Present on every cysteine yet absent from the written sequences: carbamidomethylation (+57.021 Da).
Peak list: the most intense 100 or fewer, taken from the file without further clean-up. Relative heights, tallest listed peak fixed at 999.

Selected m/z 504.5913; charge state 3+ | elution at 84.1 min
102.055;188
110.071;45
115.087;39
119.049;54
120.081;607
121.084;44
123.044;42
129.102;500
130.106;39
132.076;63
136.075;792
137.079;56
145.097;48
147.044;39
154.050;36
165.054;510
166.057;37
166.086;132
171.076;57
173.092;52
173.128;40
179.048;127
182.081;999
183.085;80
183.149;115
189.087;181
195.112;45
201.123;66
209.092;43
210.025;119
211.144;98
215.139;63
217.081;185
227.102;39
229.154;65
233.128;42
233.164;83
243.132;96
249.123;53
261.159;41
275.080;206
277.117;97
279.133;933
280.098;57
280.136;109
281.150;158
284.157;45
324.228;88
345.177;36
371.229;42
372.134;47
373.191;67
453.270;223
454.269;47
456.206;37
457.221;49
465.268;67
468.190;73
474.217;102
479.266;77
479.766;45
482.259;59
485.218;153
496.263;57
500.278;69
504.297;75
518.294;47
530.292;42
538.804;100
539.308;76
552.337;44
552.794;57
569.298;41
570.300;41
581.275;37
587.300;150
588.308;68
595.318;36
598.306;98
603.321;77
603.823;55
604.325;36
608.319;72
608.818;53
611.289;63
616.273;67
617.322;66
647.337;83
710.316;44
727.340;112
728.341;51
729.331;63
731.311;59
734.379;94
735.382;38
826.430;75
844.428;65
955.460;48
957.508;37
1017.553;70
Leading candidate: SEKELKELFEPY
Estimated probability: 99%
Also possible: n/a
Chemical formula: C70H106N14O23 | Monoisotopic mass: 1510.7555 Da | Mass error: -2.3 ppm | Bond coverage: 9 of 11 | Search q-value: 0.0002 | Measured neutral mass: 1510.752 Da | Order not fixed by the main ion series: S1-E2, K6-E7
Fragment annotation:
  182.08 y1
  279.13 y2
  217.08 b2
  345.18 b3
  173.09 b3^2+
  474.22 b4
  587.30 b5
  844.43 b7
  479.27 b8^2+
  552.79 b9^2+
  617.32 b10^2+
  456.21 b4-18
  569.30 b5-18
  826.43 b7-18
  608.32 b10-18^2+
  189.09 a2
  209.09 internal EP-18
  215.14 internal EL-28
  227.10 internal EP
  233.16 internal LF-28
  243.13 internal EL
  249.12 internal FE-28
  261.16 internal LF
  277.12 internal FE
  371.23 internal KEL
  518.29 internal KELF
  102.06 imm. E
  120.08 imm. F
  136.08 imm. Y
  121.08 imm. F iso1
  137.08 imm. Y iso1
  183.09 y1 iso1
  280.14 y2 iso1
  479.77 b8^2+ iso1
  588.31 b5 iso1
  608.82 b10-18^2+ iso1

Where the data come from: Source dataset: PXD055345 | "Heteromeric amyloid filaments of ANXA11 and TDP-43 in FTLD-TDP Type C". Sample: Homo sapiens. Conditions of this sample: material: prefrontal cortex, sarkosyl-insoluble filament extract; clinical group: FTLD-TDP type C; extract: sarkosyl-insoluble, chymotrypsin digest; fraction: 2. The protein sample was treated with chymotrypsin for digestion. Instrument: Q Exactive Plus, HCD.